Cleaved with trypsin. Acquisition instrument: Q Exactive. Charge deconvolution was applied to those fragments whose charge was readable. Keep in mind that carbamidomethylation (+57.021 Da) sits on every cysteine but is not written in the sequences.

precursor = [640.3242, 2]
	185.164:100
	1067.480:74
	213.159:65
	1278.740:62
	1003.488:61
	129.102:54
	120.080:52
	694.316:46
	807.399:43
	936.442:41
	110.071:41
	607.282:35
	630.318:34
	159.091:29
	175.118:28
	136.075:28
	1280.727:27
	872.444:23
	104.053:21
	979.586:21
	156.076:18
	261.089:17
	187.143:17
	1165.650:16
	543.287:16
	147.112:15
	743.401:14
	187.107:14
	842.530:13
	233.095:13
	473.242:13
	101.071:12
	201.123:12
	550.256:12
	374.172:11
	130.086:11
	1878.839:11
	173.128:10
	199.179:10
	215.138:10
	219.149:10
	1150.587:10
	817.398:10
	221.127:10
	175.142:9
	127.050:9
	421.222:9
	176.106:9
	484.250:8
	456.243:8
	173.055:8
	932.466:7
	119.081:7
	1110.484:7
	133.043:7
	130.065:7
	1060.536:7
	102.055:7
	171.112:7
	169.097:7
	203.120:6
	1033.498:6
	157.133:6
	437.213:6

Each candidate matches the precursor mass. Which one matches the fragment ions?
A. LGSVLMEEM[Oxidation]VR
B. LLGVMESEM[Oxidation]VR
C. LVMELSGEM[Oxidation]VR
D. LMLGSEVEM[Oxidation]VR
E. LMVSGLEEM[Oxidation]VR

Best fit: C
Matched b and y ions by option: 4 for A, 3 for B, 9 for C, 3 for D and 4 for E.

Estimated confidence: almost certain, 99%
What each peak is:
102.06 → immonium E
104.05 → immonium M
175.12 → y1
185.16 → a2
213.16 → b2
374.17 → int(MEL)
421.22 → y3
473.24 → b4
543.29 → y5-CH4SO
607.28 → y5
630.32 → y6-CH4SO
694.32 → y6
743.40 → y7-CH4SO
807.40 → y7
872.44 → y8-CH4SO
936.44 → y8
1003.49 → y9-CH4SO
1067.48 → y9